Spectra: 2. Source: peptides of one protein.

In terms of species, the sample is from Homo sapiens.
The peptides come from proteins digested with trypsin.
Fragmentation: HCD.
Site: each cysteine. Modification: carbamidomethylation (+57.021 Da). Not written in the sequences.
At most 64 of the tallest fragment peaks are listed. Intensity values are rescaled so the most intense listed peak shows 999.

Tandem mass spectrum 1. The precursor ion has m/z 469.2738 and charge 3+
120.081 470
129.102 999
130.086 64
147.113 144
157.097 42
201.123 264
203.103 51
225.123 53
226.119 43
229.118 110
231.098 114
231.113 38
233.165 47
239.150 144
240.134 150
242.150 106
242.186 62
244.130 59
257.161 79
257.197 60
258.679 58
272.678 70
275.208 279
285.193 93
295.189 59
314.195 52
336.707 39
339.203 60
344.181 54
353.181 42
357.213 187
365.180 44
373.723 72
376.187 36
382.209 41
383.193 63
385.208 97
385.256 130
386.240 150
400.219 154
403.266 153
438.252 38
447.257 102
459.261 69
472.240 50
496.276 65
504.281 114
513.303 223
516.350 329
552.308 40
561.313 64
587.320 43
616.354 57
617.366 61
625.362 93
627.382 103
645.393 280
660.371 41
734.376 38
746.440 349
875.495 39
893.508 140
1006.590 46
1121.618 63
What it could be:
1) [Carbamyl]-LKDLFTELQKK	confident
Annotation: imm. F at 120.081; a1 at 129.102; y1-NH3 at 130.086; y1 at 147.113; b1 at 157.097; internal-DL-CO at 201.123; internal-TE-CO at 203.103; internal-DL at 229.118; internal-TE at 231.098; internal-LQ at 242.150; internal-KD at 244.130; internal-QK at 257.161; a2 at 257.197; y4²⁺ at 258.679; y2 at 275.208; b2 at 285.193; y5-H2O²⁺ at 314.195; internal-TEL at 344.181; internal-KDL at 357.213; y6²⁺ at 373.723; internal-DLF at 376.187; b3-H2O at 382.209; b3-NH3 at 383.193; y3-H2O at 385.256; y3-NH3 at 386.240; b3 at 400.219; y3 at 403.266; y7-H2O²⁺ at 438.252; y7²⁺ at 447.257; internal-TELQ at 472.240; b4-NH3 at 496.276; internal-KDLF at 504.281; b4 at 513.303; y4 at 516.350; y9-H2O²⁺ at 552.308; y9²⁺ at 561.313; y10-H2O²⁺ at 616.354; y10²⁺ at 625.362; y5-H2O at 627.382; y5 at 645.393; b5 at 660.371; y6 at 746.440; y7-H2O at 875.495; y7 at 893.508; y8 at 1006.590; y9 at 1121.618

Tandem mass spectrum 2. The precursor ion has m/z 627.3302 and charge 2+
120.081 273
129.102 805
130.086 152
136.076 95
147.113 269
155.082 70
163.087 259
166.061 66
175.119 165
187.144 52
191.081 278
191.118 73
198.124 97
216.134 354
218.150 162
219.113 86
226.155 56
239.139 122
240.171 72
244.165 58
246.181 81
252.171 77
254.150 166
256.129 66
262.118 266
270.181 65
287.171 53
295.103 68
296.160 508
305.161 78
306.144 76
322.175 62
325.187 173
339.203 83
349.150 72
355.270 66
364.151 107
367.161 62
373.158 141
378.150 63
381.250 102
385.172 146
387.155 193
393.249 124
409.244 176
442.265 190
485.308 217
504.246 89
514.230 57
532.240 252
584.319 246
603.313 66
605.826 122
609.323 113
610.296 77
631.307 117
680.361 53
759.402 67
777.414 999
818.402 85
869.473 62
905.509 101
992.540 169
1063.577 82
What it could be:
1) [Carbamyl]-FASKPASEFVK	confident
Annotation: imm. F at 120.081; y1-H2O at 129.102; y1-NH3 at 130.086; y1 at 147.113; a1 at 163.087; b1 at 191.081; internal-SK-H2O at 198.124; internal-SK at 216.134; internal-KP at 226.155; y2 at 246.181; internal-PAS at 256.129; b2 at 262.118; internal-ASK at 287.171; y5-H2O²⁺ at 296.160; b3 at 349.150; internal-SEF at 364.151; internal-PASE at 385.172; y3 at 393.249; internal-PASEF at 532.240; y5 at 609.323; internal-PASEFV at 631.307; y6 at 680.361; y7-H2O at 759.402; y7 at 777.414; y8 at 905.509; y9 at 992.540; y10 at 1063.577

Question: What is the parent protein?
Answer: Integrin alpha-L (ITGAL, P20701).

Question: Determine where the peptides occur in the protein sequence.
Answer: FASKPASEFVK (302-312), LKDLFTELQKK (320-330).

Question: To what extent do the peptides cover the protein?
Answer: 22/1170 residues (2%).